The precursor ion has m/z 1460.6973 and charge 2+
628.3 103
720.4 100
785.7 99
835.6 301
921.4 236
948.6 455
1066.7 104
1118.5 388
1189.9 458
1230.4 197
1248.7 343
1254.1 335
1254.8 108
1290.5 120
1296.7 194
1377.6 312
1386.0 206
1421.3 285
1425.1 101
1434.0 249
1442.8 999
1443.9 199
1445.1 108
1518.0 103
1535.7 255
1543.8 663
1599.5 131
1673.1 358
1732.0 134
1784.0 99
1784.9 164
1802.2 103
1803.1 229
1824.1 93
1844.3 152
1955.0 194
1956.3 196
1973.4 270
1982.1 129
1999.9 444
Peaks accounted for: 720.4 is y6; 835.6 is y7; 948.6 is y8; 1118.5 is y10; 1189.9 is y11; 1386.0 is y13; 1442.8 is y14; 1543.8 is y15; 1673.1 is y16; 1802.2 is y17; 1999.9 is y19; 1254.1 is y23 2+; 921.4 is b8; 1248.7 is b11; 1377.6 is b12; 1535.7 is b14; 1732.0 is b16; 1803.1 is b17; 1784.0 is y17-H2O; 1982.1 is y19-H2O; 1784.9 is b17-H2O; 1955.0 is b19-H2O; 1443.9 is y14 iso1
Peptide matches:
#1 TQLASW[+31.9898]SDPTEETGPVAGILDTETLEK 35%

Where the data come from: organism=Homo sapiens. Protease: trypsin. The fragment scans are low resolution (about ±0.5 m/z).